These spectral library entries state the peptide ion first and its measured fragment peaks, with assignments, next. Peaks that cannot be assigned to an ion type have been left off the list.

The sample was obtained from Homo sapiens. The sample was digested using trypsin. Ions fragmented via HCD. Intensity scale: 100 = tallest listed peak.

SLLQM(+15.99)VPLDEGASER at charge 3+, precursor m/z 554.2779
[173.128,50] <a2>
[175.119,24] <y1>
[183.149,32] <int PL-28>
[201.123,27] <b2>
[211.145,10] <int PL>
[217.081,12] <int SE>
[242.150,15] <int LQ>
[245.077,13] <int DE>
[276.101,7] <int QM(+15.99)>
[314.206,7] <b3>
[326.171,43] <int PLD>
[375.171,9] <int QM(+15.99)V>
[389.184,17] <int LQM(+15.99)>
[391.193,26] <y3>
[442.267,12] <b4>
[455.213,10] <int PLDE>
[462.231,21] <y4>
[478.229,7] <y9-18(2+)>
[487.233,25] <y9(2+)>
[488.250,12] <int LQM(+15.99)V>
[519.252,100] <y5>
[571.293,8] <b5-18>
[624.372,16] <b6-64>
[630.284,12] <y6-18>
[648.294,56] <y6>
[660.372,7] <a6>
[670.358,11] <b6-18>
[688.369,34] <b6>
[745.313,9] <y7-18>
[763.320,96] <y7>
[876.406,25] <y8>
[955.445,7] <y9-18>
[973.459,41] <y9>
ID confidence: almost certain

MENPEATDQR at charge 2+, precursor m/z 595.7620
[175.120,4] <y1>
[227.105,7] <int PE>
[233.096,21] <a2>
[244.094,6] <int EN>
[261.092,38] <b2>
[303.180,46] <y2>
[375.135,12] <b3>
[408.698,24] <y7(2+)>
[418.203,4] <y3>
[465.718,7] <y8(2+)>
[519.253,9] <y4>
[590.291,22] <y5>
[719.335,11] <y6>
[816.389,100] <y7>
[930.438,28] <y8>
[1059.477,8] <y9>
ID confidence: almost certain